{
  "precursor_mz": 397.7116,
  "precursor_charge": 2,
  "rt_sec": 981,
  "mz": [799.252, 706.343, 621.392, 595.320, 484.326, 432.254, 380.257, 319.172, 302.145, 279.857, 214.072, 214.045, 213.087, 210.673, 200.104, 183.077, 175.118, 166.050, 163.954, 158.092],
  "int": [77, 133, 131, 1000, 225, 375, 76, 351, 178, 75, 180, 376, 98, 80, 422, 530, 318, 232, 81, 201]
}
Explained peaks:
175.118: y1
319.172: y3
432.254: y4
595.320: y5
200.104: b2
158.092: y1-NH3
302.145: y3-NH3
706.343: y6-NH3
183.077: b2-NH3
Candidate: AQYLSGR
How sure: 99%
Modifications: none
Calculated monoisotopic mass: 793.4083 Da
Bond coverage: 4 of 6
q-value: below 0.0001
Observed mass: 793.409 Da
Residues the ladder does not order: A1-Q2, S5-G6

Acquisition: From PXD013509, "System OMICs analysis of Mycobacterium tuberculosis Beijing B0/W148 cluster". organism=Mycobacterium tuberculosis. Cells grown statically in Middlebrook 7H9 with OADC, bead-beating lysis, SDS/DTT, 1D SDS-PAGE, in-gel trypsin digestion (fractionated or total load), C18 cleanup; nano-LC C18 with Q Exactive HF, data-dependent top-25 HCD. Conditions of this sample: material: cells; medium: Middlebrook 7H9 with OADC; extract: whole-cell lysate, in-gel trypsin digest. Digested with trypsin.